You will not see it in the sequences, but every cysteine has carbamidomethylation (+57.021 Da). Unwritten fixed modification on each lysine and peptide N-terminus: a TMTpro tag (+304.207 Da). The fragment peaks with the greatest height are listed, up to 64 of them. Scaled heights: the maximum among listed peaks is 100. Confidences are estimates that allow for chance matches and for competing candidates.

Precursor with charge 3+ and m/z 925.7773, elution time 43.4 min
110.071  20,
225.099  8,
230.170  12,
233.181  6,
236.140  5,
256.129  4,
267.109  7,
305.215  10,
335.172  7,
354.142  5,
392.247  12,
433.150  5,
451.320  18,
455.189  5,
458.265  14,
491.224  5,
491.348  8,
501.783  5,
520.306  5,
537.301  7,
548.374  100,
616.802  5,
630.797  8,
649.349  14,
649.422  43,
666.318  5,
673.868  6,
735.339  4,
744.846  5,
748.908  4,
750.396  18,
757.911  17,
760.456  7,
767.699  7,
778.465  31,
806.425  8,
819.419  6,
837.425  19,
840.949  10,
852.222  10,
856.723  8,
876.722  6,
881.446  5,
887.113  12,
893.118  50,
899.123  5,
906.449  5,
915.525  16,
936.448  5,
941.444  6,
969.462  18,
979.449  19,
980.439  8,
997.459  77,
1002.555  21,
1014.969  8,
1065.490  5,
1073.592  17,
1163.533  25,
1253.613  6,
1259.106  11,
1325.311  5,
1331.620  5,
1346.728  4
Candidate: SQETSCPS[Phospho]PASSVASHETPK, secure, 99%
Mods: phosphorylation on S8
Mass error: +0.8 ppm
Bond coverage: 15 of 19
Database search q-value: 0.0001
Organism: Mus musculus
Observed mass: 2774.310 Da
Matched peaks:
110.071  20 <imm. H>,
225.099  8 <internal-SH>,
230.170  12 <?>,
233.181  6 <?>,
236.140  5 <?>,
256.129  4 <internal-PAS>,
267.109  7 <internal-HE>,
305.215  10 <intact tag>,
335.172  7 <?>,
354.142  5 <internal-SHE>,
392.247  12 <b1>,
433.150  5 <internal-PS[Phospho]PA>,
451.320  18 <y1>,
455.189  5 <internal-SHET>,
458.265  14 <y5++>,
491.224  5 <?>,
491.348  8 <?>,
501.783  5 <y6++>,
520.306  5 <b2>,
537.301  7 <y7++>,
548.374  100 <y2>,
616.802  5 <?>,
630.797  8 <?>,
649.349  14 <b3>,
649.422  43 <y3>,
666.318  5 <?>,
673.868  6 <y10++>,
735.339  4 <?>,
744.846  5 <?>,
748.908  4 <y12-H2O++>,
750.396  18 <b4>,
757.911  17 <y12++>,
760.456  7 <y4-H2O>,
767.699  7 <?>,
778.465  31 <y4>,
806.425  8 <?>,
819.419  6 <b5-H2O>,
837.425  19 <b5>,
840.949  10 <y14-H3PO4++>,
852.222  10 <?>,
856.723  8 <?>,
876.722  6 <?>,
881.446  5 <?>,
887.113  12 <?>,
893.118  50 <parent-H3PO4+++>,
899.123  5 <?>,
906.449  5 <?>,
915.525  16 <y5>,
936.448  5 <?>,
941.444  6 <?>,
969.462  18 <a6>,
979.449  19 <b6-H2O>,
980.439  8 <b6-NH3>,
997.459  77 <b6>,
1002.555  21 <y6>,
1014.969  8 <b17-H3PO4++>,
1065.490  5 <b18-H3PO4++>,
1073.592  17 <y7>,
1163.533  25 <b8-H3PO4>,
1253.613  6 <?>,
1259.106  11 <?>,
1325.311  5 <?>,
1331.620  5 <b10-H3PO4>,
1346.728  4 <y10>

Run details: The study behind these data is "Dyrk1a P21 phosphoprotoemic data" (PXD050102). The origin of the sample is Mus musculus. Proteolysis: trypsin. Run on Orbitrap Fusion, fragmented with HCD.